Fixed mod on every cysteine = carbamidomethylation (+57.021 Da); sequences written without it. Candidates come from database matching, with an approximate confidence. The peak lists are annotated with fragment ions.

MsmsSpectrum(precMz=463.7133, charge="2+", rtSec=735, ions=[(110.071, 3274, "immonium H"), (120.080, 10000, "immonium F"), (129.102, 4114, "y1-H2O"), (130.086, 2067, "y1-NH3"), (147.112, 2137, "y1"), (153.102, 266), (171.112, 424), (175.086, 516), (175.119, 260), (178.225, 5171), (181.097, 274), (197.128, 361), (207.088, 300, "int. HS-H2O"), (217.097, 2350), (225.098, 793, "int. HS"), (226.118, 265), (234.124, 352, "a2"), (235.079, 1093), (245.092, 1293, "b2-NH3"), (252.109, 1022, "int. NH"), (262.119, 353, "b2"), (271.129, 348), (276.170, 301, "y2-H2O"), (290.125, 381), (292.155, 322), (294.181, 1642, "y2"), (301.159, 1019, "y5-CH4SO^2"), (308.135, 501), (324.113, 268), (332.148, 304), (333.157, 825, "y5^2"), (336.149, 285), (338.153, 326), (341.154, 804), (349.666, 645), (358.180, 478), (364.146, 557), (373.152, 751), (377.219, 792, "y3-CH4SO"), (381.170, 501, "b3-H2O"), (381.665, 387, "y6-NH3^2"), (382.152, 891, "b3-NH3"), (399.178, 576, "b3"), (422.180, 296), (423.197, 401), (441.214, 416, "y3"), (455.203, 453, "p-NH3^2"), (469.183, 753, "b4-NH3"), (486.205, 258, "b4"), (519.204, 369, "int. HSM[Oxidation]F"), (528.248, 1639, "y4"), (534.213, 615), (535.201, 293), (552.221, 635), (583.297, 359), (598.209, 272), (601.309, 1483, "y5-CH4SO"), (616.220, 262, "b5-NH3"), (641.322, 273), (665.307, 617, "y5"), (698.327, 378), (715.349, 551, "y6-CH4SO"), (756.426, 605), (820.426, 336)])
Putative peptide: FNHSM[Oxidation]FK
Chance of being right: 99%
Theoretical neutral mass: 925.4116 Da
Precursor mass error: +0.5 ppm
Explained intensity: 65%
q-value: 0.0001
Neutral mass: 925.412 Da
Order not fixed by the main ion series: F1-N2

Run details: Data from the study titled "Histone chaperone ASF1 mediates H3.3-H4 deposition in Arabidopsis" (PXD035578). This one is from Arabidopsis thaliana. Sample conditions: strain: Col-0; method: IP-MS, 140 min gradient, Orbitrap. Enzyme: trypsin. Fragmentation by HCD.